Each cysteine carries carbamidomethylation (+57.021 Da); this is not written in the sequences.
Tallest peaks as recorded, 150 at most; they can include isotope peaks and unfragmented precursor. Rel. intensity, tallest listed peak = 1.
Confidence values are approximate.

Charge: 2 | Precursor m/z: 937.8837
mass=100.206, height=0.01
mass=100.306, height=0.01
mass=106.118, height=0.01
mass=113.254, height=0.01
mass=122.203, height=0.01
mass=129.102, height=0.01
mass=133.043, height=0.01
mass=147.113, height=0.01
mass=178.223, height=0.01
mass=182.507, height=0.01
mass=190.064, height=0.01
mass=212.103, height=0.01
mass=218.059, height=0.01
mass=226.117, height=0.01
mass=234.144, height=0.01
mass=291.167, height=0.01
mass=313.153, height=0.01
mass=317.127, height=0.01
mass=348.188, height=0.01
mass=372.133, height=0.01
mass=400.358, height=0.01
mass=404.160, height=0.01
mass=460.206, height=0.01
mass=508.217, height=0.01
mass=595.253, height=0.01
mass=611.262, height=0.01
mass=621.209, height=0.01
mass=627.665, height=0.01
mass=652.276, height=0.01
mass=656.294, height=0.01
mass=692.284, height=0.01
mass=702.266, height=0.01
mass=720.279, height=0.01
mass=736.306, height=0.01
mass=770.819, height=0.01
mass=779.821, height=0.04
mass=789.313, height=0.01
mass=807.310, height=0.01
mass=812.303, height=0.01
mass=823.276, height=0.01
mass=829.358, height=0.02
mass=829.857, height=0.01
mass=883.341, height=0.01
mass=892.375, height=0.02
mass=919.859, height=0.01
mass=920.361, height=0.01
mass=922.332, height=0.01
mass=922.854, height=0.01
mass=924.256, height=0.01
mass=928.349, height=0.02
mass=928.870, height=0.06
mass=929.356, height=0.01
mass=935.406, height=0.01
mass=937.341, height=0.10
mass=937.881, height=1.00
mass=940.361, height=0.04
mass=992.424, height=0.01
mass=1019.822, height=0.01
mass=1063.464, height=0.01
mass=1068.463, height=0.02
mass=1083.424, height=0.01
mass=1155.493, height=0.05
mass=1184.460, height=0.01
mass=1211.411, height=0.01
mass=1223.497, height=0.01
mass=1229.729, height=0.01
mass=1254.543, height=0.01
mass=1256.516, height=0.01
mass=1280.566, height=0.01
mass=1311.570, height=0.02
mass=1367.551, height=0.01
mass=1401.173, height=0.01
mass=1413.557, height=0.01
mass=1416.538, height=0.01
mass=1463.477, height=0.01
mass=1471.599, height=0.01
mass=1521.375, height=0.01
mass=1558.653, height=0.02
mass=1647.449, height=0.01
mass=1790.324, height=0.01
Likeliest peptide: GCVSCGVSKGACGSCGGSK [0.99]
Mods: only the fixed ones
Explained intensity: 83%
Order not shown by the fragments: G1-C2
Assigned peaks:
| m/z | ion |
|---|---|
| 937.881 | precursor 2+ |
| 928.870 | precursor-H2O 2+ |
| 1155.493 | y12 |
| 779.821 | y16 2+ |
| 940.361 | y10 |
| 829.358 | y17 2+ |
| 1311.570 | y14 |
| 1558.653 | y16 |
| 1068.463 | y11 |
| 348.188 | y4 |
| 1471.599 | y15 |
| 736.306 | y15 2+ |
| 218.059 | b2 |
| 720.279 | b7 |
| 812.303 | y8 |
| 404.160 | b4 |
| 652.276 | y7 |
| 1063.464 | b11 |
| 508.217 | y5 |
| 1254.543 | y13 |
| 317.127 | b3 |
| 883.341 | y9 |
| 992.424 | b10 |
| 692.284 | a7 |
| 770.819 | y16-H2O 2+ |
| 935.406 | b9 |
| 291.167 | y3 |
| 807.310 | b8 |
| 1223.497 | b12 |
| 147.113 | y1 |
| 702.266 | b7-H2O |
| 595.253 | y6 |
| 1367.551 | b14 |
| 656.294 | y14 2+ |
| 829.857 | y17 2+ isotope |
| 133.043 | imm. C(cam) |
| 789.313 | b8-H2O |
| 621.209 | b6 |
| 234.144 | y2 |
| 129.102 | y1-H2O |
| 190.064 | a2 |

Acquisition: Sample details: run type: standard. Fragmentation | HCD. Origin: chemical peptide synthesis.